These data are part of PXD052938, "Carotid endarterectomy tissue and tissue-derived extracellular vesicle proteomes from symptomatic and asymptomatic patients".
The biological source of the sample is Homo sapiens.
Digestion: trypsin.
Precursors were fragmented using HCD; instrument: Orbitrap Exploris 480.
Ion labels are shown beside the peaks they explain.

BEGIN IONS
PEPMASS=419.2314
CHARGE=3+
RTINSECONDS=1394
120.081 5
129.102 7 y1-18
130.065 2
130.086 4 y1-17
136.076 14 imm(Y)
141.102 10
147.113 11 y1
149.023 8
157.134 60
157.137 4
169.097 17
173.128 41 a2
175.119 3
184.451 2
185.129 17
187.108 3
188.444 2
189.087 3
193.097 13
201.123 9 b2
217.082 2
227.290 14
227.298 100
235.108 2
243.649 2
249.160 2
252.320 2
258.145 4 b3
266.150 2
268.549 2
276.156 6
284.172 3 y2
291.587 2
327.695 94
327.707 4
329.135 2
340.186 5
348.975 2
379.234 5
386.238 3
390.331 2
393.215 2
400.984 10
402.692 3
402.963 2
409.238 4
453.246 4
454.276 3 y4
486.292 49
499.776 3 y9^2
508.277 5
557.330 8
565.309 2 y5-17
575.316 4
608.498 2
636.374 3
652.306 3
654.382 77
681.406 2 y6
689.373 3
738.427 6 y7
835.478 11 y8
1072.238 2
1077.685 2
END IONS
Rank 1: SLGYPGVQAVHK
How sure: 99%
Chemical formula: C57H90N16O16; Theoretical neutral mass: 1254.6721 Da; Intensity explained: 17%; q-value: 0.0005; Precursor neutral mass: 1254.672 Da; Residues the ladder does not order: S1-L2, V7-Q8, A9-V10